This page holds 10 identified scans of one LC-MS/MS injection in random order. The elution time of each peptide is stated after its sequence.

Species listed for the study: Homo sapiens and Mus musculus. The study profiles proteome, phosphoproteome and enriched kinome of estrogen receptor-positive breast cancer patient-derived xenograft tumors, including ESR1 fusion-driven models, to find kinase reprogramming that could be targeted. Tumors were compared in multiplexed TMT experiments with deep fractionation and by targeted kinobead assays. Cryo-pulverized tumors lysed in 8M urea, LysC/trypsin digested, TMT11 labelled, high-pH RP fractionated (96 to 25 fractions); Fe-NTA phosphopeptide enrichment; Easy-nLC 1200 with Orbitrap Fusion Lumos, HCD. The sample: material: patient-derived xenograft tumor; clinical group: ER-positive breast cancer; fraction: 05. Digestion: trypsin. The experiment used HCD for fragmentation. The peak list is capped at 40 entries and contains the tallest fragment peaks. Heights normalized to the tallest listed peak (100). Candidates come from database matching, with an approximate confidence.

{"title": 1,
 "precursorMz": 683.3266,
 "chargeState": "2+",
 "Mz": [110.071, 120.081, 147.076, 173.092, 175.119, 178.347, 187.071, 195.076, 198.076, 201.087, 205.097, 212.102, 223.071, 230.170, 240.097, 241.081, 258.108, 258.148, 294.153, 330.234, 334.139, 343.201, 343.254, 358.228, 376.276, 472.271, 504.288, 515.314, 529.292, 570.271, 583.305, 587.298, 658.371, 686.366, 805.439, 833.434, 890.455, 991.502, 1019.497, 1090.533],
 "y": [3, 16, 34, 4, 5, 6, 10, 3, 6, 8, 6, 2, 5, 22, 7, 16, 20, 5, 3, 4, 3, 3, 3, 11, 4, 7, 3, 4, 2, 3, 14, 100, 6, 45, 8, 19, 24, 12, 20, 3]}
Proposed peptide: [TMT6plex]-QNDVFGEAEQ (prob. 99%)
Assigned peaks: 120.081 (immonium F), 147.076 (y1+), 173.092 (int. EA-CO), 187.071 (int. GE), 201.087 (int. EA), 205.097 (int. FG), 230.170 (cleaved tag), 258.108 (y2-H2O+), 330.234 (a1+), 334.139 (int. FGE), 358.228 (b1+), 472.271 (b2+), 570.271 (b3-NH3+), 587.298 (b3+), 658.371 (a4+), 686.366 (b4+), 805.439 (a5+), 833.434 (b5+), 890.455 (b6+), 991.502 (a7+), 1019.497 (b7+), 1090.533 (b8+)
Elution time: 46.0 minutes

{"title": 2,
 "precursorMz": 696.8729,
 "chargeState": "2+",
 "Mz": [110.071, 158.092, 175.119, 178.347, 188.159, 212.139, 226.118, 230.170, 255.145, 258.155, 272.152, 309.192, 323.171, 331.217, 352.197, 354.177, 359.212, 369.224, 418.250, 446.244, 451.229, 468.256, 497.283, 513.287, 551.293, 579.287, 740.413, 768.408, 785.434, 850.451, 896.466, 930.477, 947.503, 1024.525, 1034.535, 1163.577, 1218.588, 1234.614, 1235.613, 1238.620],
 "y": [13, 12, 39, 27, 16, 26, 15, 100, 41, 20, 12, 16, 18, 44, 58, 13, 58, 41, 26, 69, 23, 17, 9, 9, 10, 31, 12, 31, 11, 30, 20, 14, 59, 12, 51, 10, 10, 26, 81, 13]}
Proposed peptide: [TMT6plex]-ESPPQQQPPR (prob. 99%)
Assigned peaks: 158.092 (y1-NH3+), 175.119 (y1+), 226.118 (int. PQ), 230.170 (cleaved tag), 255.145 (y2-NH3+), 323.171 (int. PPQ), 331.217 (a1+), 352.197 (y3-NH3+), 354.177 (int. PQQ), 359.212 (b1+), 369.224 (y3+), 418.250 (a2+), 446.244 (b2+), 451.229 (int. PPQQ), 497.283 (y4+), 579.287 (int. PPQQQ), 740.413 (a5+), 768.408 (b5+), 850.451 (y7+), 896.466 (b6+), 930.477 (y8-NH3+), 947.503 (y8+), 1024.525 (b7+), 1034.535 (y9+)
Elution time: 25.6 minutes

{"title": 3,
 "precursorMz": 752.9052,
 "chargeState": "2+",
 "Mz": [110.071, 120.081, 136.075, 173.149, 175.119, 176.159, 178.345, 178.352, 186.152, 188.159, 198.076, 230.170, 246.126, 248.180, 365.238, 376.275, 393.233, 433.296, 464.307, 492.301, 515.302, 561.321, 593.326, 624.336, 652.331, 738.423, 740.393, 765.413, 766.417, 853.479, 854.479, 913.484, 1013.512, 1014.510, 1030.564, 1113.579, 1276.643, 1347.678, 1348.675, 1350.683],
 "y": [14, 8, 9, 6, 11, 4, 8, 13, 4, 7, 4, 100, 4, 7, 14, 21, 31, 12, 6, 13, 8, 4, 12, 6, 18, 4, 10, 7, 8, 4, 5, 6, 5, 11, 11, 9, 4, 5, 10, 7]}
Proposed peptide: [TMT6plex]-YVC[Carbamidomethyl]LFC[Carbamidomethyl]GK[TMT6plex] (prob. 99%)
Assigned peaks: 120.081 (immonium F), 136.075 (immonium Y), 230.170 (cleaved tag), 365.238 (a1+), 376.275 (y1+), 393.233 (b1+), 433.296 (y2+), 464.307 (a2+), 492.301 (b2+), 593.326 (y3+), 624.336 (a3+), 652.331 (b3+), 740.393 (y4+), 765.413 (b4+), 853.479 (y5+), 1013.512 (y6+)
Elution time: 72.1 minutes

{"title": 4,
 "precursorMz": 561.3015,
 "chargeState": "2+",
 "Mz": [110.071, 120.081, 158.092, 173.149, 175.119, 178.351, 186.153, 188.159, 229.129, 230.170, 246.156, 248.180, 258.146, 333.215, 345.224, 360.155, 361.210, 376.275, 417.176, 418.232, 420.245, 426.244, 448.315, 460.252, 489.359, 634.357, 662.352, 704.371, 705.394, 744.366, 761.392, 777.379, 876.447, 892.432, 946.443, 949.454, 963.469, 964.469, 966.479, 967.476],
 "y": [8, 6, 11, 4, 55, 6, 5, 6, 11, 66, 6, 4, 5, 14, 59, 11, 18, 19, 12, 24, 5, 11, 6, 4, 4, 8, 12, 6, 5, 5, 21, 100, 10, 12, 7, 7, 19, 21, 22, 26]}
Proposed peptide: [TMT6plex]-MGPFDVAR (prob. 99%)
Assigned peaks: 120.081 (immonium F), 158.092 (y1-NH3+), 175.119 (y1+), 229.129 (y2-NH3+), 230.170 (cleaved tag), 246.156 (y2+), 333.215 (a1+), 345.224 (y3+), 360.155 (int. PFD), 361.210 (b1+), 417.176 (int. GPFD), 418.232 (b2+), 460.252 (y4+), 634.357 (a4+), 662.352 (b4+), 704.371 (y6+), 744.366 (y7-NH3+), 761.392 (y7+), 777.379 (b5+), 876.447 (b6+)
Elution time: 54.3 minutes

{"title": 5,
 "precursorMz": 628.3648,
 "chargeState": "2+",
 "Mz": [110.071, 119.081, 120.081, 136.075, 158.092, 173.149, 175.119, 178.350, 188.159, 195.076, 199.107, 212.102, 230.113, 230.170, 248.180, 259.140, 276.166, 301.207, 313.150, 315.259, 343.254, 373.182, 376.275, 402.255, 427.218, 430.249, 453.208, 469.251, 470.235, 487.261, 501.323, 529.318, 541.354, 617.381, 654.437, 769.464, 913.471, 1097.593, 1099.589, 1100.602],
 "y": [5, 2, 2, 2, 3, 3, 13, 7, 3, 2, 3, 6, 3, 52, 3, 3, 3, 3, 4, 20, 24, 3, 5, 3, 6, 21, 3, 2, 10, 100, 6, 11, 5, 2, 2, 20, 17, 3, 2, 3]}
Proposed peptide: [TMT6plex]-LPTIDPNTR (prob. 99%)
Assigned peaks: 158.092 (y1-NH3+), 175.119 (y1+), 199.107 (int. PT), 212.102 (int. PN), 230.170 (cleaved tag), 259.140 (y2-NH3+), 276.166 (y2+), 313.150 (int. PNT), 315.259 (a1+), 343.254 (b1+), 373.182 (y3-NH3+), 427.218 (int. PTID), 469.251 (y4-H2O+), 470.235 (y4-NH3+), 487.261 (y4+), 541.354 (b3+), 654.437 (b4+), 769.464 (b5+), 913.471 (y8+)
Elution time: 52.4 minutes

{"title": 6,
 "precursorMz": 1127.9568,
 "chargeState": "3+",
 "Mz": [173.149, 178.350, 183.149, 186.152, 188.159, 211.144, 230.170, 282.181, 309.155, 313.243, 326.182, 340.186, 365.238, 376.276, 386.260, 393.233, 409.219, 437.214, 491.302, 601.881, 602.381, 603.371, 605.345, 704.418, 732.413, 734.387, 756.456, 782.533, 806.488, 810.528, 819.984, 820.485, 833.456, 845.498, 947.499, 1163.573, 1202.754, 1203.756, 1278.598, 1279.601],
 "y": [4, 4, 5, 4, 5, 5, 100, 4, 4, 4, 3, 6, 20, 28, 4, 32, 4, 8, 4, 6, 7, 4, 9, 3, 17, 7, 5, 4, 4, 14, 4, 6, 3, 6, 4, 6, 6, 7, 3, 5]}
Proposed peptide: [TMT6plex]-YPLEIK[TMT6plex]PPNQPLAAIDSENVENDK[TMT6plex] (prob. 99%)
Assigned peaks: 183.149 (int. PL-CO), 211.144 (int. PL), 230.170 (cleaved tag), 282.181 (int. PLA), 309.155 (int. PPN), 340.186 (int. PLE), 365.238 (a1+), 376.276 (y1+), 393.233 (b1+), 437.214 (int. PPNQ), 491.302 (y2+), 601.881 (b6++), 602.381 (b6++ isotope), 603.371 (b3+), 605.345 (y3+), 704.418 (a4+), 732.413 (b4+), 734.387 (y4+), 810.528 (int. PLEIK[TMT6plex]), 819.984 (b10++), 820.485 (b10++ isotope), 833.456 (y5+), 845.498 (b5+), 947.499 (y6+), 1163.573 (y8+), 1202.754 (b6+), 1203.756 (b6+ isotope), 1278.598 (y9+), 1279.601 (y9+ isotope)
Elution time: 83.4 minutes

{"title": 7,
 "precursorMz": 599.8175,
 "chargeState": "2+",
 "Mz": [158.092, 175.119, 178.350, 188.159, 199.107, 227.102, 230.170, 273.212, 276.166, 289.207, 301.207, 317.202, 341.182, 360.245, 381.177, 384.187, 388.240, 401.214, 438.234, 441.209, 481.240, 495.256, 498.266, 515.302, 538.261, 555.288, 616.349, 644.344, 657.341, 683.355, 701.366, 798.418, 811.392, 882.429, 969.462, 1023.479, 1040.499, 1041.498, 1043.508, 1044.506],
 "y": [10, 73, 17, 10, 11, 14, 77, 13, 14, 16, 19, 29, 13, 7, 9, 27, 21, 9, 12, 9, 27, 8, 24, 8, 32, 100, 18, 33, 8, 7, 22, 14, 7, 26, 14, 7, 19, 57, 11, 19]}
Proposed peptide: [TMT6plex]-SPTEPGPER (prob. 98%)
Assigned peaks: 158.092 (y1-NH3+), 175.119 (y1+), 199.107 (int. PT), 227.102 (int. EP), 230.170 (cleaved tag), 289.207 (a1+), 317.202 (b1+), 381.177 (int. EPGP), 384.187 (y3-NH3+), 401.214 (y3+), 441.209 (y4-NH3+), 515.302 (b3+), 538.261 (y5-NH3+), 555.288 (y5+), 616.349 (a4+), 644.344 (b4+), 798.418 (b6+), 882.429 (y8+)
Elution time: 25.5 minutes

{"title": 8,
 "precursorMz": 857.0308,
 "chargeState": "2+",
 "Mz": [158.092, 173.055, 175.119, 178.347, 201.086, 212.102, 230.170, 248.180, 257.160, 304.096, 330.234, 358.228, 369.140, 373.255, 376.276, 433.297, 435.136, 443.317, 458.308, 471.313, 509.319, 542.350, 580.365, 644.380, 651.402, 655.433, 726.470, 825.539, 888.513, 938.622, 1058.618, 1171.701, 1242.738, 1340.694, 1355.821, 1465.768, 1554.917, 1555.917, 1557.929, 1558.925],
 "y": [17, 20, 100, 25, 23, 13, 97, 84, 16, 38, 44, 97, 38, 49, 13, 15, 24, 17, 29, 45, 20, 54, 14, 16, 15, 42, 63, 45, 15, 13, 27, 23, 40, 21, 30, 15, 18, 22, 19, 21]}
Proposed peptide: [TMT6plex]-QIALAVLSTELAVR (prob. 90%)
Assigned peaks: 158.092 (y1-NH3+), 175.119 (y1+), 230.170 (cleaved tag), 257.160 (y2-NH3+), 330.234 (a1+), 358.228 (b1+), 443.317 (a2+), 458.308 (y4+), 471.313 (b2+), 542.350 (b3+), 655.433 (b4+), 726.470 (b5+), 825.539 (b6+), 888.513 (y8+), 938.622 (b7+), 1058.618 (y10+), 1171.701 (y11+), 1242.738 (y12+), 1355.821 (y13+)
Elution time: 98.4 minutes

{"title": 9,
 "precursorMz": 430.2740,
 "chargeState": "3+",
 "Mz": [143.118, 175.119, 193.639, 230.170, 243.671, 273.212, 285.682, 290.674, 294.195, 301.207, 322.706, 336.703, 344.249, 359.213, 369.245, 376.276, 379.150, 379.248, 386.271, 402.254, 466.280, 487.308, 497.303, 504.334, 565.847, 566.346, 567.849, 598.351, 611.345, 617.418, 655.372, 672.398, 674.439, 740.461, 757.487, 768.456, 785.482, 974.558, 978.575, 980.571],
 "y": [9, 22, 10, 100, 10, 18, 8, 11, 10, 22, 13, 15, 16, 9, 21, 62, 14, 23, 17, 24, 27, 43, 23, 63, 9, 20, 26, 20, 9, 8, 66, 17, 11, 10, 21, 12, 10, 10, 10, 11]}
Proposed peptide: [TMT6plex]-RQTGIQK[TMT6plex] (prob. 99%)
Assigned peaks: 193.639 (b1++), 230.170 (cleaved tag), 336.703 (b4++), 376.276 (y1+), 386.271 (b1+), 487.308 (y2-NH3+), 497.303 (b2-NH3+), 504.334 (y2+), 598.351 (b3-NH3+), 617.418 (y3+), 655.372 (b4-NH3+), 672.398 (b4+), 674.439 (y4+), 757.487 (a5+), 768.456 (b5-NH3+), 785.482 (b5+)
Elution time: 26.0 minutes

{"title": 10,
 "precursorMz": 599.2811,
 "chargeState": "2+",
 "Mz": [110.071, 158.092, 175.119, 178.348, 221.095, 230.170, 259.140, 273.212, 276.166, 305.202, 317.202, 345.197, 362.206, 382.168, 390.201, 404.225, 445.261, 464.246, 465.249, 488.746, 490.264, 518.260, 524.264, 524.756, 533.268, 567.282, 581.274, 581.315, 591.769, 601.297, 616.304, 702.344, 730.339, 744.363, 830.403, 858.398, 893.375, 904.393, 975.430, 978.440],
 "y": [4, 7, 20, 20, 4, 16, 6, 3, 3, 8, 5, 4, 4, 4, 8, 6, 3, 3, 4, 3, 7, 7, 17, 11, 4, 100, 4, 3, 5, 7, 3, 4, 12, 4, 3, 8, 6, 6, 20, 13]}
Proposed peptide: [TMT6plex]-C[Carbamidomethyl]QM[Oxidation]EQTR (prob. 99%)
Assigned peaks: 158.092 (y1-NH3+), 175.119 (y1+), 230.170 (cleaved tag), 259.140 (y2-NH3+), 276.166 (y2+), 362.206 (a1+), 390.201 (b1+), 404.225 (y3+), 490.264 (a2+), 518.260 (b2+), 533.268 (y4+), 567.282 (prec-CH4SO++), 601.297 (b3-CH4SO+), 616.304 (y5-CH4SO+), 730.339 (b4-CH4SO+), 744.363 (y6-CH4SO+), 858.398 (b5-CH4SO+), 904.393 (b5-H2O+)
Elution time: 18.7 minutes